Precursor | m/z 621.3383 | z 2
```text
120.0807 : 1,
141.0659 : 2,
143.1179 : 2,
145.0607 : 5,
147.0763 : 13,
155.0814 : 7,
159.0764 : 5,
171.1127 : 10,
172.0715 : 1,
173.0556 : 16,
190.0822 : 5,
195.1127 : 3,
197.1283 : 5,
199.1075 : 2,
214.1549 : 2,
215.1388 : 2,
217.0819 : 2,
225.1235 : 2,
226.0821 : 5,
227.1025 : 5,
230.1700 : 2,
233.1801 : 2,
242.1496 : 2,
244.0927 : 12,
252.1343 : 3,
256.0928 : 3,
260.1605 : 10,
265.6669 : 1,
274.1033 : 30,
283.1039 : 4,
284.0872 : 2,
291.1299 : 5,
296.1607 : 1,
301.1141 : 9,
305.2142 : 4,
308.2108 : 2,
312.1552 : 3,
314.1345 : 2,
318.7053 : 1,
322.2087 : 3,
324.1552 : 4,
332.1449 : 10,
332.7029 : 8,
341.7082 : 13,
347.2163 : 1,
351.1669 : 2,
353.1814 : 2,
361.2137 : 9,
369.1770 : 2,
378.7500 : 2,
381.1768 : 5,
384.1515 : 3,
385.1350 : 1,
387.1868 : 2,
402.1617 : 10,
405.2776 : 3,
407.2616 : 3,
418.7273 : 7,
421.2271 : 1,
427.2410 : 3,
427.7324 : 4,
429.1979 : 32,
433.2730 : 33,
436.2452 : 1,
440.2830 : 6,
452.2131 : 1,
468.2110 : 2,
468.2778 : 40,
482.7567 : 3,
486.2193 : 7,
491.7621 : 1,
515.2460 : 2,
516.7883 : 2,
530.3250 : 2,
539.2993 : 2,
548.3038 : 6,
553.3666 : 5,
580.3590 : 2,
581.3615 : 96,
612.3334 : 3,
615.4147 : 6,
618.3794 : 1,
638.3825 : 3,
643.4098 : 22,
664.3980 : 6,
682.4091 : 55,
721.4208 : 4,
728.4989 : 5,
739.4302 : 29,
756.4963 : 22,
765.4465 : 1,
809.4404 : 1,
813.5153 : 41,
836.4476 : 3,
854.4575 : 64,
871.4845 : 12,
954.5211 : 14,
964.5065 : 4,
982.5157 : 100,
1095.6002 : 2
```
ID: [TMTpro]-YITGDQLGA
Estimated probability: 99%
Molecular formula: C49[13C]7H89N11[15N]2O18
Calculated monoisotopic mass: 1240.6624 Da
Error: -0.3 ppm
Bonds covered: 7 of 8
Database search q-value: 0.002
Species: Mus musculus
Termini: one end was not made by the enzyme
Order taken from the database: G8-A9
Ion assignments:
internal-TG-H2O	141.0659
internal-LG-CO	143.1179
internal-GD-CO	145.0607
y2+	147.0763
internal-TG	159.0764
internal-LG	171.1127
internal-GD	173.0556
internal-IT-H2O	197.1283
internal-IT	215.1388
y3-H2O+	242.1496
internal-DQ	244.0927
internal-TGD-H2O	256.0928
y3+	260.1605
internal-TGD	274.1033
internal-GDQ	301.1141
whole tag	305.2142
internal-ITGD	387.1868
internal-TGDQ	402.1617
a1+	440.2830
b1+	468.2778
y5-NH3+	486.2193
a2+	553.3666
b2+	581.3615
precursor-H2O++	612.3334
b3-H2O+	664.3980
b3+	682.4091
b4-H2O+	721.4208
b4+	739.4302
b5-H2O+	836.4476
b5+	854.4575
a6+	954.5211
b6-H2O+	964.5065
b6+	982.5157
b7+	1095.6002

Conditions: The sample was taken from Mus musculus. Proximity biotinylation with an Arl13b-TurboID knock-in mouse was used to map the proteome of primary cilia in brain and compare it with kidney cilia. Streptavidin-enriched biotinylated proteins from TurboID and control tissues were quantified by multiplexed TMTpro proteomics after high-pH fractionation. Experimental condition: extract: streptavidin-enriched biotinylated proteins; fraction: fraction 4. Cleavage enzyme: trypsin. Fragmentation was done with HCD.